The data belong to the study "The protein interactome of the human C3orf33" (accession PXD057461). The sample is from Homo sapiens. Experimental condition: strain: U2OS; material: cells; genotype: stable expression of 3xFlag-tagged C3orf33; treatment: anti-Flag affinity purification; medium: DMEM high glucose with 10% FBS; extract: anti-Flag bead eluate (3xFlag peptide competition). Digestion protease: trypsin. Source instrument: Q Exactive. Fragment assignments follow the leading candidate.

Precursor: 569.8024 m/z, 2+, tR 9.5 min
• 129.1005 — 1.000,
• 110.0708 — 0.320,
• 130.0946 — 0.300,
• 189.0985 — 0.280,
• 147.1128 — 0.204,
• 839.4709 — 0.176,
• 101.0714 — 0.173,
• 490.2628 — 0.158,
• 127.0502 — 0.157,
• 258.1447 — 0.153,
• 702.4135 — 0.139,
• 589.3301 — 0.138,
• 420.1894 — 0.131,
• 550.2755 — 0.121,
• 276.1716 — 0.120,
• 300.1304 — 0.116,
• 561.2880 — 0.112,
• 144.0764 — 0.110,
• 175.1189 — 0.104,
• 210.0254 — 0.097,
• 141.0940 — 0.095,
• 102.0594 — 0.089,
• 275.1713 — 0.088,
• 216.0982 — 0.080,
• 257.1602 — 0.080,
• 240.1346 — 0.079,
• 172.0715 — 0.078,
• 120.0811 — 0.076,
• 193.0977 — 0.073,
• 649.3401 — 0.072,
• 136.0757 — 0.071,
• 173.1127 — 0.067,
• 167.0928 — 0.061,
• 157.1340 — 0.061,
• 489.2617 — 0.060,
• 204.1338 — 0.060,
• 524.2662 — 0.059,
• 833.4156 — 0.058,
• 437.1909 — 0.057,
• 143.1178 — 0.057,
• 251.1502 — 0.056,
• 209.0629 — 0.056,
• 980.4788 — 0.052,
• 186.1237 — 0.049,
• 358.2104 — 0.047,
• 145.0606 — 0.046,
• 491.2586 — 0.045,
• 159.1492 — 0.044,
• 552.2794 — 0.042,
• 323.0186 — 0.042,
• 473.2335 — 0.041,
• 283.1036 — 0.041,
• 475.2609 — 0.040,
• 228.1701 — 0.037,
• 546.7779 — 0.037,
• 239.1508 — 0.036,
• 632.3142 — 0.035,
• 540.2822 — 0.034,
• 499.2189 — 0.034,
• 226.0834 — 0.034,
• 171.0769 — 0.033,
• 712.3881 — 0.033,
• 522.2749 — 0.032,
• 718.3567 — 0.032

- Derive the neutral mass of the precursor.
  1137.590 Da, found by subtracting 1.00728 from the m/z and multiplying the difference by 2.

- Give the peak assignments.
  147.1128: y1
275.1713: y2
490.2628: y4
589.3301: y5
702.4135: y6
839.4709: y7
172.0715: b1
300.1304: b2
437.1909: b3
550.2755: b4
649.3401: b5
129.1005: y1-H2O
257.1602: y2-H2O
258.1447: y2-NH3
473.2335: y4-NH3
475.2609: y8-H2O++
283.1036: b2-NH3
632.3142: b5-NH3
718.3567: b6-H2O
144.0764: a1
522.2749: a4
561.2880: precursor-NH3++
101.0714: Q immonium
110.0708: H immonium

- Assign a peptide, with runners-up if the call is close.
    (cam)-NQHLVSQQK	highly likely

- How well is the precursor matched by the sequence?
  Compared with the calculated m/z (569.8018), the error amounts to +1.0 ppm.

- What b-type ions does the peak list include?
  b1, b2, b3, b4 and b5.